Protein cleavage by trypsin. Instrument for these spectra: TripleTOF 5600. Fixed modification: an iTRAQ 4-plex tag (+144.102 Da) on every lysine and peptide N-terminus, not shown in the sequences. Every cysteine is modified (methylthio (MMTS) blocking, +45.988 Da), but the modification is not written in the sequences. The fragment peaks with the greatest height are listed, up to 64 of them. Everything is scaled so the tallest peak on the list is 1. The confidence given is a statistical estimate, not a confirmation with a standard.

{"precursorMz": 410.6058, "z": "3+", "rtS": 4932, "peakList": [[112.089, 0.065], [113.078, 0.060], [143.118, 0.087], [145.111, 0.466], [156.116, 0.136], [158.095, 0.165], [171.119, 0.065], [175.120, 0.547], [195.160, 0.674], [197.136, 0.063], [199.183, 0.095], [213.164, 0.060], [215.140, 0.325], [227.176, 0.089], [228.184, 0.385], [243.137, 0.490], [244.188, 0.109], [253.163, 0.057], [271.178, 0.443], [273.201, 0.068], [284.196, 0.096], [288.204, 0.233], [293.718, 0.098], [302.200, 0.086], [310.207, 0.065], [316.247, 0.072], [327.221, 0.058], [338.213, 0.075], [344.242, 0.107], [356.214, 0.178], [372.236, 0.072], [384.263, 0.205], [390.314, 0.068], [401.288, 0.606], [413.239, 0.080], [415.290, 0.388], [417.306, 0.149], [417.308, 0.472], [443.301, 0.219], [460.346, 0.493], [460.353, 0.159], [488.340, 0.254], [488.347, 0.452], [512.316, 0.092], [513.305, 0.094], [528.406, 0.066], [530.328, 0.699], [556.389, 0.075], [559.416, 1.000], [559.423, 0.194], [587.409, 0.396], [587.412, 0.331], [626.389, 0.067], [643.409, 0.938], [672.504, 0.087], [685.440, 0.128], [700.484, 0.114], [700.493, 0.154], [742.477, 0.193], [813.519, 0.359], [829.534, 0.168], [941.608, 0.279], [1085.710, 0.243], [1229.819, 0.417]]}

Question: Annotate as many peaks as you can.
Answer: [(559.416, "a3"), (643.409, "y5"), (530.328, "y4"), (401.288, "y3"), (175.120, "y1"), (460.346, "a2"), (271.178, "y2-NH3"), (1229.819, "precursor"), (813.519, "y7"), (587.412, "b3"), (215.140, "y5 3+"), (488.340, "b2"), (288.204, "y2"), (384.263, "y3-NH3"), (742.477, "y6"), (356.214, "internal LEL"), (829.534, "b5"), (158.095, "y1-NH3"), (700.493, "b4"), (417.306, "b1"), (284.196, "internal AVL"), (513.305, "y4-NH3"), (512.316, "y4-H2O"), (227.176, "internal LL"), (672.504, "a4"), (413.239, "internal AVLE"), (626.389, "y5-NH3")]

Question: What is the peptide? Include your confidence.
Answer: KAVLELLR 99%